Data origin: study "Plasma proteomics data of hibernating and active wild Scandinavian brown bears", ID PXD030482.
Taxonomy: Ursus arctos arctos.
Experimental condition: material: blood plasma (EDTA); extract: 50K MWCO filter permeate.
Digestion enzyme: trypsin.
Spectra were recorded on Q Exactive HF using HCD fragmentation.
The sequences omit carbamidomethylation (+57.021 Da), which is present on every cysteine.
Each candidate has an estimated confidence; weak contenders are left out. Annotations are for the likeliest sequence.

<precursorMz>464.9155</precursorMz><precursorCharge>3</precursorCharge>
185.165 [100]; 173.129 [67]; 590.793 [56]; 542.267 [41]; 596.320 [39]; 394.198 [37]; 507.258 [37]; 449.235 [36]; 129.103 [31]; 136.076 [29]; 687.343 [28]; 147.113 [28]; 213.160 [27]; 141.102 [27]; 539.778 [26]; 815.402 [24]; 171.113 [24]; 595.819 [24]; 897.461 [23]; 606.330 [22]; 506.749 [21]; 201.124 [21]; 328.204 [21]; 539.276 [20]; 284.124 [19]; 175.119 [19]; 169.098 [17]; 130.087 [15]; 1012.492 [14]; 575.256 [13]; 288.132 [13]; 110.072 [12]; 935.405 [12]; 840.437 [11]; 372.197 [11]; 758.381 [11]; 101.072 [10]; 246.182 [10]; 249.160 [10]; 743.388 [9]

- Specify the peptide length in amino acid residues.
  Peptide length = 13 residues.

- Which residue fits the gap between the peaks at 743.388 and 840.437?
  The distance between the peaks is 97.049, which fits the residue mass of proline (P), 97.053.

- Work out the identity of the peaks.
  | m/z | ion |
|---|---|
| 110.072 | imm H |
| 129.103 | y1-H2O |
| 130.087 | y1-NH3 |
| 141.102 | internal-PA-CO |
| 147.113 | y1 |
| 169.098 | internal-PA |
| 173.129 | internal-VT-CO |
| 185.165 | a2 |
| 201.124 | internal-VT |
| 213.160 | b2 |
| 246.182 | y2 |
| 284.124 | internal-PAD |
| 372.197 | y6++ |
| 394.198 | y11+++ |
| 449.235 | y8++ |
| 506.749 | y9++ |
| 507.258 | y4 |
| 542.267 | y10++ |
| 575.256 | internal-PADGPH |
| 590.793 | y11++ |
| 606.330 | y5 |
| 743.388 | y6 |
| 840.437 | y7 |
| 897.461 | y8 |
| 1012.492 | y9 |

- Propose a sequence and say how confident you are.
    VLPADGPHVTCVK (almost certain, 99%)